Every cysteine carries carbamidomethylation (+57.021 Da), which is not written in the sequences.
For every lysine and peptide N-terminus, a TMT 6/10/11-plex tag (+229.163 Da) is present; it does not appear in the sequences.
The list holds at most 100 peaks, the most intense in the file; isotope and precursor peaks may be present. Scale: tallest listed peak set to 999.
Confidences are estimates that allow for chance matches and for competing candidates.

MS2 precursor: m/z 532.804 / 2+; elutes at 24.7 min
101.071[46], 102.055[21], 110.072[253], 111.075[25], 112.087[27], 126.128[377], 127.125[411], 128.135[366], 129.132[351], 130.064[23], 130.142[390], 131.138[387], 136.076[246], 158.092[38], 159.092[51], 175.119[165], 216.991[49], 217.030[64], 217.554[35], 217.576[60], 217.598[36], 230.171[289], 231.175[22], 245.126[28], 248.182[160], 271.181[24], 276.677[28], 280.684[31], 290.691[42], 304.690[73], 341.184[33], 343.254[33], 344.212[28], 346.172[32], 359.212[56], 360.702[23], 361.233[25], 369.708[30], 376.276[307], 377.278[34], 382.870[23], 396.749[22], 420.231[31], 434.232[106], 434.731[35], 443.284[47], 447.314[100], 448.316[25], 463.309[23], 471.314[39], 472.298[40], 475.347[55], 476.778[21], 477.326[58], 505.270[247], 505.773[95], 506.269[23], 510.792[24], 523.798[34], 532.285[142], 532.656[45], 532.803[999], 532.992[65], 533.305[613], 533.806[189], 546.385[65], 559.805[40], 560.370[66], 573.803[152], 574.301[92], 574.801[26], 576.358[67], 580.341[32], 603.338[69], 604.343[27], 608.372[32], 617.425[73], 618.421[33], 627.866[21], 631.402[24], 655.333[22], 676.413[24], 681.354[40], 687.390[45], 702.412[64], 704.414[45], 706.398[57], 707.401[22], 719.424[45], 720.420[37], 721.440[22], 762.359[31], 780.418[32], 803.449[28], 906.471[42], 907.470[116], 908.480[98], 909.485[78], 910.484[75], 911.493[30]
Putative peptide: ELMVTSR
Probability correct: 0.90
Alternative assignments: none found
PTMs: only the fixed ones; Chemical formula: C42[13C]4H82N11[15N]O14S; Monoisotopic mass: 1063.5899 Da; Intensity explained: 53%; Backbone bonds with an ion: 6 of 6; Neutral mass: 1063.593 Da; Stretches of unproven order: none
Peak labels:
- imm E, 102.06
- imm R-NH3, 112.09
- tag reporter, 126.13
- tag reporter, 127.13
- tag reporter, 128.14
- tag reporter, 129.13
- tag reporter, 130.14
- tag reporter, 131.14
- y1-NH3, 158.09
- y1, 175.12
- cleaved tag, 230.17
- cleaved tag iso1, 231.18
- y2-NH3, 245.13
- y3-NH3, 346.17
- b1, 359.21
- b2, 472.30
- precursor-H2O 2+, 523.80
- precursor 2+, 532.80
- precursor 2+ iso1, 533.31
- precursor 2+ iso2, 533.81
- b3, 603.34
- b3 iso1, 604.34
- b4, 702.41
- y6, 706.40
- y6 iso1, 707.40
- b5, 803.45

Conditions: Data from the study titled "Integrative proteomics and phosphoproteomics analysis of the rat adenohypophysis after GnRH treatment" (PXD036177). This sample is of Rattus norvegicus origin. Recorded for this sample: material: adenohypophysis; multiplexed conditions: negative control and GnRH (gonadorelin) treated. Proteolysis: trypsin. Acquisition: HCD on Q Exactive HF.